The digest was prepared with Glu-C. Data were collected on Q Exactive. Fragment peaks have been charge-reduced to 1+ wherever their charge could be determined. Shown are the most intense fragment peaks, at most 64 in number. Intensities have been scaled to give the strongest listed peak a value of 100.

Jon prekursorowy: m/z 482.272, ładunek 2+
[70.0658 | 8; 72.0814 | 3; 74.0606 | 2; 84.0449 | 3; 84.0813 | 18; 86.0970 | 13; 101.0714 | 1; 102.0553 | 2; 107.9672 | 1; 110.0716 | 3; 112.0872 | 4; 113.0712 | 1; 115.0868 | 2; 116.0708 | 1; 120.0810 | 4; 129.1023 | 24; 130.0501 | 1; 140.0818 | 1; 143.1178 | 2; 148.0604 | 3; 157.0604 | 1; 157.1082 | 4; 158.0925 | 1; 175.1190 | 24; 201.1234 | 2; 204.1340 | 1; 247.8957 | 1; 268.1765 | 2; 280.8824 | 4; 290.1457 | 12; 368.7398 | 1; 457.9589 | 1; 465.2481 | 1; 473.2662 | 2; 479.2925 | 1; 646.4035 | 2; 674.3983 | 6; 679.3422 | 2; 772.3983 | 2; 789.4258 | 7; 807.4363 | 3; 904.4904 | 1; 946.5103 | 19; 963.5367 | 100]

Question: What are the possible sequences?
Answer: RKFIEDR (highly likely)

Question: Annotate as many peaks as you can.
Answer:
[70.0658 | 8 [unknown]; 72.0814 | 3 [unknown]; 74.0606 | 2 [unknown]; 84.0449 | 3 [imm E-H2O]; 84.0813 | 18 [imm K-NH3]; 86.0970 | 13 [imm L/I]; 101.0714 | 1 [unknown]; 102.0553 | 2 [imm E]; 107.9672 | 1 [unknown]; 110.0716 | 3 [unknown]; 112.0872 | 4 [imm R-NH3]; 113.0712 | 1 [unknown]; 115.0868 | 2 [unknown]; 116.0708 | 1 [unknown]; 120.0810 | 4 [imm F]; 129.1023 | 24 [unknown]; 130.0501 | 1 [unknown]; 140.0818 | 1 [unknown]; 143.1178 | 2 [unknown]; 148.0604 | 3 [unknown]; 157.0604 | 1 [unknown]; 157.1082 | 4 [y1-H2O]; 158.0925 | 1 [y1-NH3]; 175.1190 | 24 [y1]; 201.1234 | 2 [unknown]; 204.1340 | 1 [unknown]; 247.8957 | 1 [unknown]; 268.1765 | 2 [b2-NH3]; 280.8824 | 4 [unknown]; 290.1457 | 12 [y2]; 368.7398 | 1 [unknown]; 457.9589 | 1 [unknown]; 465.2481 | 1 [unknown]; 473.2662 | 2 [parent-H2O 2+]; 479.2925 | 1 [unknown]; 646.4035 | 2 [a5]; 674.3983 | 6 [b5]; 679.3422 | 2 [y5]; 772.3983 | 2 [b6-NH3]; 789.4258 | 7 [b6]; 807.4363 | 3 [y6]; 904.4904 | 1 [unknown]; 946.5103 | 19 [unknown]; 963.5367 | 100 [parent]]

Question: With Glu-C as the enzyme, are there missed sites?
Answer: 1 found, after E5.

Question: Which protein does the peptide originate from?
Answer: T-complex protein 1 subunit zeta (CCT6A, P40227), residues 264 to 270; number of other genes with the same peptide: 1.

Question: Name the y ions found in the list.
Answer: y1, y2, y5 and y6.